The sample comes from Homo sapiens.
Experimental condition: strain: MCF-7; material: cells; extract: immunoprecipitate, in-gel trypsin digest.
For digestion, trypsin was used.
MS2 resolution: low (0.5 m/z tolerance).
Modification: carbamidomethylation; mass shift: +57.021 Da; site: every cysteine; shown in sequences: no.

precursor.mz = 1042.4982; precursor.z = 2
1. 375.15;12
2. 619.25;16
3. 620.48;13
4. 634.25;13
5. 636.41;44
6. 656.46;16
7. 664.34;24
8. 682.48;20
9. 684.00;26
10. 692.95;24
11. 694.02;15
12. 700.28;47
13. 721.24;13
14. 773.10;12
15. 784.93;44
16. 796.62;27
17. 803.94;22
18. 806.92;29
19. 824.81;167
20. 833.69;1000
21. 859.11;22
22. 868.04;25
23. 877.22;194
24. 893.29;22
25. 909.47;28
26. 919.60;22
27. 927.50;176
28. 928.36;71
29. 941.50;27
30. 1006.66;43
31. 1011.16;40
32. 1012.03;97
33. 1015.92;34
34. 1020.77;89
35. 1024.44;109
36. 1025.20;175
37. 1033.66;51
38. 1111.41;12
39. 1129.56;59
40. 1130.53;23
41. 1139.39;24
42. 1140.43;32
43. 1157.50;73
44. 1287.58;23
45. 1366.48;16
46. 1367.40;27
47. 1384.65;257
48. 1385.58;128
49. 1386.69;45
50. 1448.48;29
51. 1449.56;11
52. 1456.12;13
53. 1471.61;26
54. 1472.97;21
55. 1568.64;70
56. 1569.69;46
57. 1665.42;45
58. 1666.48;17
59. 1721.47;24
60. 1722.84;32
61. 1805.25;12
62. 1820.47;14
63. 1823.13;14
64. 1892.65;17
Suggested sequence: TTESPPSPGTTTPGHTTATSR 99%
Elemental formula: C85H138N26O35
Monoisotopic mass: 2082.9818 Da
Precursor error: +0.0 ppm
From protein: Mucin-5B (MUC5B, Q9HC84)
Peak assignments: 636.41 -> y6+, 927.50 -> y9+, 1129.56 -> y11+, 1287.58 -> y13+, 1384.65 -> y14+, 692.95 -> y14++, 1471.61 -> y15+, 1568.64 -> y16+, 784.93 -> y16++, 833.69 -> y17++, 877.22 -> y18++, 941.50 -> y19++, 700.28 -> b7+, 1157.50 -> b12+, 619.25 -> y6-NH3+, 909.47 -> y9-H2O+, 684.00 -> y14-H2O++, 868.04 -> y18-H2O++, 1139.39 -> b12-H2O+, 1140.43 -> b12-NH3+, 824.81 -> y17-H2O++ or y17-NH3++, 1033.66 -> p-H2O++, 928.36 -> y9+ M+1, 1130.53 -> y11+ M+1, 1385.58 -> y14+ M+1, 1569.69 -> y16+ M+1